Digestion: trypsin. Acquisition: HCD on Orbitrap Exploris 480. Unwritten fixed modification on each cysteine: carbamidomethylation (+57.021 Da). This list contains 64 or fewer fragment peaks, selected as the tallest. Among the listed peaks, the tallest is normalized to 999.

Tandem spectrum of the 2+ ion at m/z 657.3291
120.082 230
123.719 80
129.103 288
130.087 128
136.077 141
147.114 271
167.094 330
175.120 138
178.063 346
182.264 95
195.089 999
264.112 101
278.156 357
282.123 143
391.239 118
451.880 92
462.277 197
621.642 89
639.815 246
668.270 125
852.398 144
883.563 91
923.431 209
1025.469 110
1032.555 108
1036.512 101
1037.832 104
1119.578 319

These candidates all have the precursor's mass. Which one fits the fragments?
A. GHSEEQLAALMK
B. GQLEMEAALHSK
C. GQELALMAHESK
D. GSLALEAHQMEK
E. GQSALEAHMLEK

A, i.e. GHSEEQLAALMK.

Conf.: 0.99
Ion assignments: 129.103 y1-18, 130.087 y1-17, 147.114 y1, 167.094 a2, 195.089 b2, 264.112 b3-18, 278.156 y2, 282.123 b3, 391.239 y3, 462.277 y4, 668.270 b6, 852.398 b8, 923.431 b9, 1032.555 y9, 1036.512 b10, 1119.578 y10